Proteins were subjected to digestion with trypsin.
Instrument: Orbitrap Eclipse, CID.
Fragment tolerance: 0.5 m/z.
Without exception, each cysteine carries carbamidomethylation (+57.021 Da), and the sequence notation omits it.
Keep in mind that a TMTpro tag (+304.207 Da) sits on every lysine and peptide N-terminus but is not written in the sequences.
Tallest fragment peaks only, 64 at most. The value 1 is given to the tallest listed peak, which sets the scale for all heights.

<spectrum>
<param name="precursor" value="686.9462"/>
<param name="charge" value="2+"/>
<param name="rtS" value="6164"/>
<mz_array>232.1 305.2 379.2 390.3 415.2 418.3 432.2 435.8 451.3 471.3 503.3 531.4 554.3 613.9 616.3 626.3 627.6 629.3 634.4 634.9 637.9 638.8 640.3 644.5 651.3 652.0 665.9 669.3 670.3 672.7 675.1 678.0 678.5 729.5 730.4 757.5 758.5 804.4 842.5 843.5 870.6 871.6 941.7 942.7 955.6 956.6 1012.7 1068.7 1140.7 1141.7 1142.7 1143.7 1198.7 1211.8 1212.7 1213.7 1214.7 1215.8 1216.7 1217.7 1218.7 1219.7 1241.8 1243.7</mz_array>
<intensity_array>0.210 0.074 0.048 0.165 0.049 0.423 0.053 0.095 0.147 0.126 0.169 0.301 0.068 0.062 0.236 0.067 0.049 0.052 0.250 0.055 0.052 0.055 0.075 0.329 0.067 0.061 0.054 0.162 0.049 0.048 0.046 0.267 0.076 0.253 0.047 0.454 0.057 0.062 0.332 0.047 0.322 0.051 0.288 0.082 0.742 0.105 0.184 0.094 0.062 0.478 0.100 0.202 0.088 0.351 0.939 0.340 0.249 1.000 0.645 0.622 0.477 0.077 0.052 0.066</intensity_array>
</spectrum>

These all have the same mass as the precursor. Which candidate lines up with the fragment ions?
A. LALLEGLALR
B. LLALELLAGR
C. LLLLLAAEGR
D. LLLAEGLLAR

LLLLLAAEGR (C).

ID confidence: near certain, 99%
Assignments: 232.1 -> y2 | 432.2 -> y4 | 503.3 -> y5 | 616.3 -> y6 | 729.5 -> y7 | 842.5 -> y8 | 955.6 -> y9 | 418.3 -> b1 | 531.4 -> b2 | 644.5 -> b3 | 757.5 -> b4 | 870.6 -> b5 | 941.7 -> b6 | 1012.7 -> b7 | 1141.7 -> b8 | 1198.7 -> b9 | 415.2 -> y4-NH3 | 626.3 -> b3-H2O | 390.3 -> a1 | 678.0 -> prec-H2O(2+) | 730.4 -> y7 isotope | 758.5 -> b4 isotope | 843.5 -> y8 isotope | 871.6 -> b5 isotope | 942.7 -> b6 isotope | 956.6 -> y9 isotope | 1142.7 -> b8 isotope